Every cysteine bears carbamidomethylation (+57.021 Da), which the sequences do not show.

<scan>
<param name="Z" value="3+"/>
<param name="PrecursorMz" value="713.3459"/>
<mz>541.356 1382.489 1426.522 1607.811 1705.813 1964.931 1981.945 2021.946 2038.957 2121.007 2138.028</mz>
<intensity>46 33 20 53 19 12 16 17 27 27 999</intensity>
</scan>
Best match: VGCVDTRSGNCYLDIRPR
ID confidence: 0.60
Marked peaks:
- y4, 541.356
- y13, 1607.811
- y16, 1981.945
- y17, 2038.957
- y14-NH3, 1705.813
- y16-NH3, 1964.931
- y17-NH3, 2021.946
- precursor, 2138.028

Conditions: Sampled organism(s): Homo sapiens. Protease: trypsin. The experiment used timsTOF Pro as its mass spectrometer. These are deconvoluted peaks, so an ion of higher charge, the precursor included, can appear at its 1+ m/z.